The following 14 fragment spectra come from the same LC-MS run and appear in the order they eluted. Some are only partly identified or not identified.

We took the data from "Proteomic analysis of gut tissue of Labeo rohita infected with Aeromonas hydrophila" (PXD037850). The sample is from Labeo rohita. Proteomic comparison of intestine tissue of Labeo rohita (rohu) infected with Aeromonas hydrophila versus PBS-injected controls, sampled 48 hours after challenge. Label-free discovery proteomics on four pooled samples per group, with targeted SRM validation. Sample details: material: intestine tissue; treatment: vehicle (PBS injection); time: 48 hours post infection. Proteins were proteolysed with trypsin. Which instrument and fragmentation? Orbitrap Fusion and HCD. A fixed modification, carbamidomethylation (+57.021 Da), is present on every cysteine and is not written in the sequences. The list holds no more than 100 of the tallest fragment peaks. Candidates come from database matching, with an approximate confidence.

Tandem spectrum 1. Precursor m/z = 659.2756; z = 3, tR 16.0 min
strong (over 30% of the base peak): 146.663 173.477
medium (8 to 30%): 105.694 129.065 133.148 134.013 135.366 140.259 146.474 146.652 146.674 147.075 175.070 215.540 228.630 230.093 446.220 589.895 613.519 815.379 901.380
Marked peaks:
446.220 → y4
815.379 → y8
901.380 → y18++
175.070 → b2 +SS
147.075 → a2
Top candidate: SSDGEDSSHTSAPSGQPSDK, probability 0.60

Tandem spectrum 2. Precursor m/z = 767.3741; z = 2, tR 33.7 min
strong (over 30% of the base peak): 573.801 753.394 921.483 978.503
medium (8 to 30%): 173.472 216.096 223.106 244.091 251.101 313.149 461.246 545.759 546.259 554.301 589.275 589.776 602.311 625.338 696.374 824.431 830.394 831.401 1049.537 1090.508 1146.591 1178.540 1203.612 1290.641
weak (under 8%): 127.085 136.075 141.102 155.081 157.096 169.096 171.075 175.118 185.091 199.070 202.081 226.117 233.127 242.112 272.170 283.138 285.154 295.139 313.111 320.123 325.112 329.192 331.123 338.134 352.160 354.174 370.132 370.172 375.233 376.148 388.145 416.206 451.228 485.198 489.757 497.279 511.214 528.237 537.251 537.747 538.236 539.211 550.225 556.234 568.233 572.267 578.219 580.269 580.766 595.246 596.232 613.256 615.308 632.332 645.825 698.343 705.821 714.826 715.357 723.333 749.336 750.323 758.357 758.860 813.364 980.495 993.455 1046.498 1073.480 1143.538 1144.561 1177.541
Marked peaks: none
Top candidate: none found

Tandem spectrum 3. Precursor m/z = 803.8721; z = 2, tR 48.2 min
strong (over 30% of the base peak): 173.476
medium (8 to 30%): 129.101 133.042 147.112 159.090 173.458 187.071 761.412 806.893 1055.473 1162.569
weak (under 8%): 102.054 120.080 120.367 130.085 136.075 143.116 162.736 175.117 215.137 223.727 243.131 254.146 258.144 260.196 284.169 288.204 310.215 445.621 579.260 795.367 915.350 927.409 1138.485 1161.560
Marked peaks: none
Top candidate: unassigned

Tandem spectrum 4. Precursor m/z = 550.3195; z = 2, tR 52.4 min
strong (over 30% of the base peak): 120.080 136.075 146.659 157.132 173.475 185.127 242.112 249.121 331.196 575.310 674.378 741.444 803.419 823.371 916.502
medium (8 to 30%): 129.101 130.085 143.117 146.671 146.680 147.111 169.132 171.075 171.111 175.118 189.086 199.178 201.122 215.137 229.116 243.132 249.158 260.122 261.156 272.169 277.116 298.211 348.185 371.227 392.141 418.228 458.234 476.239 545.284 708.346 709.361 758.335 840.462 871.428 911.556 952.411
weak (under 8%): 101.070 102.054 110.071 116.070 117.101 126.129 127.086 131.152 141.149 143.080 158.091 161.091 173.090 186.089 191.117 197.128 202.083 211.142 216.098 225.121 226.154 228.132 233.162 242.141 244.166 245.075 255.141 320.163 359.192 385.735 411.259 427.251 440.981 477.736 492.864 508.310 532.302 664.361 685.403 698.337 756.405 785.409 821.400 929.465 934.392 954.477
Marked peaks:
147.111 → y1 +K
331.196 → y3 +PS
418.228 → y4 +S
741.444 → y7 +PLL
371.227 → y7++
911.556 → y9 +AV
189.086 → b2 +ST
260.122 → b3 +A
359.192 → b4 +V
129.101 → y1-H2O
130.085 → y1-NH3
171.075 → b2-H2O
242.112 → b3-H2O
161.091 → a2
Top candidate: STAVPLLSPSK, probability 0.75
Probably co-isolated: ALLEVVQSGGK [z=2] - b2 185.127, y3 261.156, b3 298.211, y4 348.185, b4 427.251, y6 575.310, y7 674.378, y8 803.419, y9 916.502

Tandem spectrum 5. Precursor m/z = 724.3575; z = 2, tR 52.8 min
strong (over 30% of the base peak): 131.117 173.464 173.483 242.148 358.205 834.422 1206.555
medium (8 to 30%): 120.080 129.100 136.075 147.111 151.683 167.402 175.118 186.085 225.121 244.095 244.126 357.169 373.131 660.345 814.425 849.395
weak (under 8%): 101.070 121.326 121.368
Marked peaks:
147.111 → y1 +K
358.205 → y3 +PN
849.395 → y7
1206.555 → y10 +DEI
242.148 → b2 +LQ
129.100 → y1-H2O
244.126 → y2-NH3
225.121 → b2-NH3
373.131 → internal-QDE
101.070 → imm(Q)
120.080 → imm(F)
Top candidate: LQDEIDQTFPNK, probability 0.90
Modifications: none | Cleavages seen: 4 of 11 | From protein: Cytochrome P450 3A (ROHU_014135, A0A498NVD6) | Species: Labeo rohita

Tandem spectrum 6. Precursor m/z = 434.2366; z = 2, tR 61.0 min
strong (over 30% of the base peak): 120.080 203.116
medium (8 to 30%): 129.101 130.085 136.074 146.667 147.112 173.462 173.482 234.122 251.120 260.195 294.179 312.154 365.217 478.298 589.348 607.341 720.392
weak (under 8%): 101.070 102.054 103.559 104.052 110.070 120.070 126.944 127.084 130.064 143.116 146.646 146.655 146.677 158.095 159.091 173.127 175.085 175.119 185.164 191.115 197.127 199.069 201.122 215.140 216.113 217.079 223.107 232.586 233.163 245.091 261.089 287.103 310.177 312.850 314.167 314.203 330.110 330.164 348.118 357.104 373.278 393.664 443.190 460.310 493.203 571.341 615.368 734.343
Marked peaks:
147.112 → y1 +K
260.195 → y2 +L
373.278 → y3 +L
460.310 → y4 +S
589.348 → y5 +E
720.392 → y6 +M
129.101 → y1-H2O
130.085 → y1-NH3
571.341 → y5-H2O
251.120 → a2
312.154 → internal-ESL-H2O
314.203 → internal-SLL
330.110 → internal-MES-H2O
330.164 → internal-ESL
348.118 → internal-MES
102.054 → imm(E)
104.052 → imm(M)
120.080 → imm(F)
Top candidate: FMESLLK, probability 0.98
Modifications: none | Cleavages seen: 6 of 6

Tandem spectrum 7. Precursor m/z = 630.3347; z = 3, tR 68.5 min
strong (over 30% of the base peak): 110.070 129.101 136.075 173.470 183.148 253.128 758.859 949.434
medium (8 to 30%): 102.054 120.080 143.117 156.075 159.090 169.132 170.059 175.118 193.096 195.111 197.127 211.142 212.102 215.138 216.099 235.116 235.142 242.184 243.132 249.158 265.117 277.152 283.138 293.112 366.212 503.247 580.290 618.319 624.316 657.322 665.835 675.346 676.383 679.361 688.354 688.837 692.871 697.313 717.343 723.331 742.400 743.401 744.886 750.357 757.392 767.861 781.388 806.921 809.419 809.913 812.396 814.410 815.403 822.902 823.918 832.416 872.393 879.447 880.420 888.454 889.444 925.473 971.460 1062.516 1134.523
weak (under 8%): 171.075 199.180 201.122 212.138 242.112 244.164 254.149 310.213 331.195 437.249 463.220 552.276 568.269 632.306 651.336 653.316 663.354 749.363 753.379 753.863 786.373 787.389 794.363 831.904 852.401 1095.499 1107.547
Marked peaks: none
Top candidate: no confident match

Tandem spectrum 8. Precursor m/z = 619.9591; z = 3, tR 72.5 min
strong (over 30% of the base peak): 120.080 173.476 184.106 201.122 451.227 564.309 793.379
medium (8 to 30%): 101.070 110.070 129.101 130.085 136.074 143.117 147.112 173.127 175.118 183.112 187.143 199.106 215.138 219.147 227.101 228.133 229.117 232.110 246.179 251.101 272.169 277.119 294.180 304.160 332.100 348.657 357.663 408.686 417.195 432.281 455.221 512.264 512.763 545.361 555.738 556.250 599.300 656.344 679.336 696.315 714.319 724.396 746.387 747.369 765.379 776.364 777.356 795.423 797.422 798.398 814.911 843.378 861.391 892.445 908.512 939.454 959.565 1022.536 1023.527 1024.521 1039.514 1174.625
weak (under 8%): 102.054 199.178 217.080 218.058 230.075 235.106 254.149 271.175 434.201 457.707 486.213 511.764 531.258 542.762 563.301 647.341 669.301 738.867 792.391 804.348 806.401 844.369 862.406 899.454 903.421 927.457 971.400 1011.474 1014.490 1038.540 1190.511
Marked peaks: none
Top candidate: no peptide assigned

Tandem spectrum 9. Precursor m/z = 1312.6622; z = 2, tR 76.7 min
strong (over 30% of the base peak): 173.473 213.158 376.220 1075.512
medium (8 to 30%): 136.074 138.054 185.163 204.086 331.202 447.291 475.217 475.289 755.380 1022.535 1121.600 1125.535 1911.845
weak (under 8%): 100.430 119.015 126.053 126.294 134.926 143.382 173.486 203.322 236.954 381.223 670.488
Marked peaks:
1022.535 → y10
1121.600 → y11 +V
755.380 → y14++ +MEQ
1075.512 → y22++
213.158 → b2 +VI
376.220 → b3 +Y
475.289 → b4 +V
185.163 → a2
447.291 → a4
136.074 → imm(Y)
Top candidate: VIYVPAAGGAESMEQVSGTTTSTVLR, probability 0.60

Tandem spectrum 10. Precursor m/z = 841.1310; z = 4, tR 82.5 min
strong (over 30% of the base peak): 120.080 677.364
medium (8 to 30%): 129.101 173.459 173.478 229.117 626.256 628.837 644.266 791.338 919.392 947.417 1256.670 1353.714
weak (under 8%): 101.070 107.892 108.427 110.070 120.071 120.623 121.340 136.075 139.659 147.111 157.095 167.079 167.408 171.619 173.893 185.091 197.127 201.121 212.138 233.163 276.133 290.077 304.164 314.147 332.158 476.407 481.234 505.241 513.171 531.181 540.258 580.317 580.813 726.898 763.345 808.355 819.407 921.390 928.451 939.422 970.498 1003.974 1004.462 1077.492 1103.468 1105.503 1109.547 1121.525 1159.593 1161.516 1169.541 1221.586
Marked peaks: none
Top candidate: not identified

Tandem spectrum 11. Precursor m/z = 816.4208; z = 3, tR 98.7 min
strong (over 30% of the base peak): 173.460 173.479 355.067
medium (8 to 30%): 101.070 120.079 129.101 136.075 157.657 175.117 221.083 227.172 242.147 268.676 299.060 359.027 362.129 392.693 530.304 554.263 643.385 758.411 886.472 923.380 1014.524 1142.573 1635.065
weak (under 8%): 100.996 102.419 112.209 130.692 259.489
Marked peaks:
175.117 → y1 +R
530.304 → y5
643.385 → y6 +L
758.411 → y7 +D
886.472 → y8 +Q
1014.524 → y9 +Q
1142.573 → y10 +Q
362.129 → b3-H2O
101.070 → imm(Q)
136.075 → imm(Y)
Top candidate: ESYLEDTLQLIQQQDLGGLQR, probability 0.90
Modifications: none | Cleavages seen: 7 of 20

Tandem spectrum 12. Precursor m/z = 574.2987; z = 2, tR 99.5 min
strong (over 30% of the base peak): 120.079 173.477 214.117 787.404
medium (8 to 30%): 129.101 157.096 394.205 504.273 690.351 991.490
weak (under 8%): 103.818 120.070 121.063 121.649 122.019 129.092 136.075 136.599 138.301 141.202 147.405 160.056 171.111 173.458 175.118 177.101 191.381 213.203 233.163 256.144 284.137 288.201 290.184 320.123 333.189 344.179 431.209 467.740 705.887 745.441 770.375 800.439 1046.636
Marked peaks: none
Top candidate: unknown

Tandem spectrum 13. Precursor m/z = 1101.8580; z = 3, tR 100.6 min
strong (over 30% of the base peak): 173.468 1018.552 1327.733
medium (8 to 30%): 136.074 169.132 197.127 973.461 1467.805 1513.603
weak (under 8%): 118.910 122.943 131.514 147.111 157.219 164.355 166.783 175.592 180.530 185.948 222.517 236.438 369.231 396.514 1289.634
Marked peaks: none
Top candidate: unidentified

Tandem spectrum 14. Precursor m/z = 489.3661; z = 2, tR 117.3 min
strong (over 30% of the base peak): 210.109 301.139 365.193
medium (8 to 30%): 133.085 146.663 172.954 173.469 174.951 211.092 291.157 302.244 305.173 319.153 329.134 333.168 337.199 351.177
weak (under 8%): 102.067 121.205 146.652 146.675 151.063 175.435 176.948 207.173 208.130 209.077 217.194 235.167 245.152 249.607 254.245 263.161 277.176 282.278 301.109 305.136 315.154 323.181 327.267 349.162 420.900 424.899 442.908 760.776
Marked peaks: none
Top candidate: no peptide assigned